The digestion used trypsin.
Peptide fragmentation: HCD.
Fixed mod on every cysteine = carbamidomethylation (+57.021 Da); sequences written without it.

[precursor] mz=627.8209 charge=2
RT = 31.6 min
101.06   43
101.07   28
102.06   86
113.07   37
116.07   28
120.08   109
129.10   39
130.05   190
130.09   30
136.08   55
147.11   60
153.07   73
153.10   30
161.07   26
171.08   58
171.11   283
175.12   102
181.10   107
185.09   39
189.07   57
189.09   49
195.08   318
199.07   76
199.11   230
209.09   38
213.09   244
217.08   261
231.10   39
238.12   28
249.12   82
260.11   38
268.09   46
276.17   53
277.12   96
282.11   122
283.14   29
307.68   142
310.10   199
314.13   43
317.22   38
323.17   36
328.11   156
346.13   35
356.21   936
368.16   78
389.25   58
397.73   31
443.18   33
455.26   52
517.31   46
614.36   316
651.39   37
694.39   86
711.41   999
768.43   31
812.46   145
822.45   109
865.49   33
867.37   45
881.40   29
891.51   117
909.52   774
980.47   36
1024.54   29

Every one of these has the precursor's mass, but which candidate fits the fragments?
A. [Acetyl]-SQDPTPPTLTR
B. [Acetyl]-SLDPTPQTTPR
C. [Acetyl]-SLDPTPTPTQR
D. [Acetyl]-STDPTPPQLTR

(D)
b and y ions matched in the spectrum: 4 for A, 2 for B, 2 for C and 16 for D.

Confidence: 99%
Peaks accounted for: 711.41 [y6+], 356.21 [y6++], 909.52 [y8+], 614.36 [y5+], 171.11 [PT-CO internal], 217.08 [TD internal], 213.09 [b2-H2O+], 199.11 [PT internal], 130.05 [b1+], 328.11 [b3-H2O+], 812.46 [y7+], 307.68 [y5++], 891.51 [y8-H2O+], 181.10 [PT-H2O internal], 175.12 [y1+], 102.06 [a1+], 694.39 [y6-NH3+], 199.07 [TD-H2O internal], 389.25 [y3+], 276.17 [y2+], 455.26 [y8++], 189.09 [TD-CO internal], 517.31 [y4+], 314.13 [TDP internal], 231.10 [b2+], 323.17 [PPQ internal], 346.13 [b3+], 443.18 [b4+], 397.73 [y7-H2O++], 1024.54 [y9+], 101.07 [immonium Q]